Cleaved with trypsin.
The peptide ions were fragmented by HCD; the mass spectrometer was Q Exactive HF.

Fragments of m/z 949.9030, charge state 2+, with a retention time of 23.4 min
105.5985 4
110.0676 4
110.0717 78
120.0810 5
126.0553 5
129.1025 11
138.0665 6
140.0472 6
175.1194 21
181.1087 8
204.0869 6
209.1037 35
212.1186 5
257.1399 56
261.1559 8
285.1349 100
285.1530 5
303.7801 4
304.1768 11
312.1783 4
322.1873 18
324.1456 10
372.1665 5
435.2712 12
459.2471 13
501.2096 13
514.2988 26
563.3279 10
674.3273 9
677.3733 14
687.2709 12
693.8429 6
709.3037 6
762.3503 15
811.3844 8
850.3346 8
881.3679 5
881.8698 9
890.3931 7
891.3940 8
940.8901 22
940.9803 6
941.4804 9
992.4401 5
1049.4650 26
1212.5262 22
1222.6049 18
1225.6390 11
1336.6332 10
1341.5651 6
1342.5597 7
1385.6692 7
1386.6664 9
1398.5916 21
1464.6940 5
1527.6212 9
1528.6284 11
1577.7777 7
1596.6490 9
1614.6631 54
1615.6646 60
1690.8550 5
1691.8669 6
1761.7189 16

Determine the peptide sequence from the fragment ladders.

The precursor at m/z 949.9030 with charge 2+ has a neutral mass of 1897.791 Da.

Reading from the C-terminal end, the y series starts at water plus a proton (19.018):
y1 175.1194: +156.1016 = R
y2 312.1783: +137.0589 = H
y3 459.2471: +147.0688 = F
y(n) 762.3503: +303.1032 = an unresolved gap
y(n) 891.3940: +129.0437 = E
y(n) 992.4401: +101.0461 = T
y(n) 1049.4650: +57.0249 = G
y(n) 1212.5262: +163.0612 = Y
y(n) 1341.5651: +129.0389 = E
y(n) 1398.5916: +57.0265 = G
y(n) 1527.6212: +129.0296 = E
y(n) 1614.6631: +87.0419 = S
y(n) 1761.7189: +147.0558 = F
MH+ minus the last y ion: 137.08 = H

The b-ion series, read from the N-terminus, with a start of 1.007 (one proton):
b2 285.1349: +284.1276 = a gap consistent with F + H
b3 372.1665: +87.0316 = S
b4 501.2096: +129.0431 = E
b(n) 687.2709: +186.0613 = a gap consistent with W, or A + D, or E + G
b(n) 850.3346: +163.0637 = Y

These steps get as far as HFSEGEYGTE[303.1032 Da]FHR, leaving the gaps open.

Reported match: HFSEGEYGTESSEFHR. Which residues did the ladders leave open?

303.1032 Da is SSE, whose residues add up to 303.107.
Peptide mass: 1897.787 Da (calculated).

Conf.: 99%
Ions assigned:
imm(H): 110.0717
imm(F): 120.0810
y1: 175.1194
a2: 257.1399
b2: 285.1349
y2: 312.1783
b3: 372.1665
y3: 459.2471
b4: 501.2096
b6: 687.2709
y6: 762.3503
b7: 850.3346
y15²⁺: 881.3679
y15²⁺ isotope: 881.8698
y7: 891.3940
p-H2O²⁺: 940.8901
y8: 992.4401
y9: 1049.4650
y10: 1212.5262
y11: 1341.5651
y11 isotope: 1342.5597
y12: 1398.5916
y13: 1527.6212
y13 isotope: 1528.6284
y14-H2O: 1596.6490
y14: 1614.6631
y14 isotope: 1615.6646
y15: 1761.7189